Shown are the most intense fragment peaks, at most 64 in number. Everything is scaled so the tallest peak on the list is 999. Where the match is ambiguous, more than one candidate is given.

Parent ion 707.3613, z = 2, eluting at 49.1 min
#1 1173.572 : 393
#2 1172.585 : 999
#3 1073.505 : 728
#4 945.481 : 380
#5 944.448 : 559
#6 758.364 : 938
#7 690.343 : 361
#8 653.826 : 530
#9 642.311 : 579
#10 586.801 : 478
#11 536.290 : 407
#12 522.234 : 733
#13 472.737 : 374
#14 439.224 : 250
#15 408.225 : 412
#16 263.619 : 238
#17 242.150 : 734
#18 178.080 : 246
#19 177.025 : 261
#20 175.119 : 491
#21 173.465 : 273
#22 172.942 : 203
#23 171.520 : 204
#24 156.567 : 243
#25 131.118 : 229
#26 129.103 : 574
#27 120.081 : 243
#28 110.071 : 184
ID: IQVEK[+58.0055]HVSVC[+58.0055]R 75%
Matched peaks:
175.119: y1
522.234: y4
758.364: y6
472.737: y7++
1073.505: y8
1172.585: y9
242.150: b2
642.311: y10-NH3++
110.071: imm(H)

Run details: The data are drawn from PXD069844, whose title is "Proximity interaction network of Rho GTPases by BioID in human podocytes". The sample originates from Homo sapiens. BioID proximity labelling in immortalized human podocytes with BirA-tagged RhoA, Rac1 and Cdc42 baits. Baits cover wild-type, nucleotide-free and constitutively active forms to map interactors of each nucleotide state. Digestion protease: trypsin. These spectra were measured on Orbitrap Fusion.